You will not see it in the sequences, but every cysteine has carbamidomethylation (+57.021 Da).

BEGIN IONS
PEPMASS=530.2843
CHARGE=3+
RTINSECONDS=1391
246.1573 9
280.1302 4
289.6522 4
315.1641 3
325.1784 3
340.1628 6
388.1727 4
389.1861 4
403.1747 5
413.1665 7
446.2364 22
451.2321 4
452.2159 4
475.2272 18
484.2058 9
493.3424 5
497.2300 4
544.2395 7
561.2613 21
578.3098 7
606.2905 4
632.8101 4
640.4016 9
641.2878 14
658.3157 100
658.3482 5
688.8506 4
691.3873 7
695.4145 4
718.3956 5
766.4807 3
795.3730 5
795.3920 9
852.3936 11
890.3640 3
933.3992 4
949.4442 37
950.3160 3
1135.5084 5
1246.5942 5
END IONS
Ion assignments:
  246.1573 y2
  315.1641 internal KGE
  389.1861 y7-H2O++
  413.1665 internal PDAE
  446.2364 y4
  475.2272 y9++
  484.2058 internal PDAEA
  493.3424 b5-H2O
  544.2395 y5-NH3
  561.2613 y5
  640.4016 b6
  641.2878 y6-NH3
  658.3157 y6
  688.8506 y13++
  795.3730 y7
  852.3936 y8
  949.4442 y9
  1135.5084 y11
  1246.5942 y12-NH3
Best match: VLLKGEPGHPDAEAR
Certainty: confident
Monoisotopic mass: 1587.8369 Da
Mass error: -3.7 ppm
Intensity explained: 75%
Backbone bonds with an ion: 9 of 14
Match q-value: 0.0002
Precursor neutral mass: 1587.831 Da
Order taken from the database: V1-L2, L3-K4, G5-E6, A12-E13, A14-R15

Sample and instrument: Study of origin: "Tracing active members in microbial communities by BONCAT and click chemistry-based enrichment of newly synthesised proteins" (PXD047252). Species in the dataset: Saccharomyces cerevisiae and Escherichia coli str. K-12 substr. W3110. Conditions of this sample: extract: newly synthesised protein eluate (amino acid-blocked streptavidin beads). Digestion enzyme: trypsin. MS instrument: Bruker Daltonics timsTOF series.